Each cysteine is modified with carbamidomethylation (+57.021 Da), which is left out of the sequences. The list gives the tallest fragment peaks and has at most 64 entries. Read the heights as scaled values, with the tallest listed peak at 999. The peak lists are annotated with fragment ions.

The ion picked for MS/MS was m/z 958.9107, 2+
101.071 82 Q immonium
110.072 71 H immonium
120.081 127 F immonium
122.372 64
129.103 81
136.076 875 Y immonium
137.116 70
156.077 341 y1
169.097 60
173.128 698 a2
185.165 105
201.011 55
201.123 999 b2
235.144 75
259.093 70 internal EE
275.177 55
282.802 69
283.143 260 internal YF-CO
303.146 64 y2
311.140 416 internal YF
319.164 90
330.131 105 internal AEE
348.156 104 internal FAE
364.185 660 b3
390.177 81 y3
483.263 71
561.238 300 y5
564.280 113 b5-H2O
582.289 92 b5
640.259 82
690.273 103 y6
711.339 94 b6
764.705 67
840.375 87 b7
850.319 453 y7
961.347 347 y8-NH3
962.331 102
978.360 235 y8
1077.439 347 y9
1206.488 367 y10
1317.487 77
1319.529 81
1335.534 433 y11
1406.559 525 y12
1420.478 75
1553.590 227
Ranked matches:
1) TVYFAEEVQCEGNSFH | 99%
Elemental formula: C84H117N21O29S
Theoretical neutral mass: 1915.8047 Da
Intensity explained: 85%
Bonds covered: 13 of 15
Protein match: Cysteine and glycine-rich protein 1 (CSRP1, P21291)
Position in protein: 16-31
Protein's organism: Homo sapiens
Residues the ladder does not order: T1-V2, G12-N13

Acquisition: The specimen is from Homo sapiens. Experimental condition: material: prostate tissue (FFPE); method: Super-SILAC spike-in, Q Exactive; extract: whole cell protein extract, FASP, SAX fractionated. Fragmentation was carried out by HCD.